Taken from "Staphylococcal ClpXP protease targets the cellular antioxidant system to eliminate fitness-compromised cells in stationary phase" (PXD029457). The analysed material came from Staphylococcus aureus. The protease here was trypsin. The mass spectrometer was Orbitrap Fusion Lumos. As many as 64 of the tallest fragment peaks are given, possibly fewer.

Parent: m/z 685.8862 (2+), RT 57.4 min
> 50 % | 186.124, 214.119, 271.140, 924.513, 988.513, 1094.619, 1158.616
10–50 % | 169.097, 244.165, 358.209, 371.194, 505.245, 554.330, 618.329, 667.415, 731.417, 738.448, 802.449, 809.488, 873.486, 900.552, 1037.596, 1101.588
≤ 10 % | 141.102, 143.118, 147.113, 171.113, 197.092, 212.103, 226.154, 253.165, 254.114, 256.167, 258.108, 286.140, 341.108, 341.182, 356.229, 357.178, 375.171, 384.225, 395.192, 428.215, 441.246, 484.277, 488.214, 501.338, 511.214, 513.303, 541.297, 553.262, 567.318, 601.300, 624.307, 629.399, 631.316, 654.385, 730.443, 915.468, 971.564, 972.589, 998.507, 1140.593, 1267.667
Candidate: LGNDAGITGAAGLIK
Reliability: 0.90
Modifications: none; Molecular formula: C59H103N17O20; Calculated monoisotopic mass: 1369.7565 Da; Precursor mass error: +1.0 ppm; Share of listed intensity explained: 4%; Neutral mass: 1369.758 Da
Interpreted peaks: 147.113 -> y1, 501.338 -> y5, 629.399 -> y7, 730.443 -> y8, 900.552 -> y10, 171.113 -> b2, 511.214 -> b6-NH3, 143.118 -> a2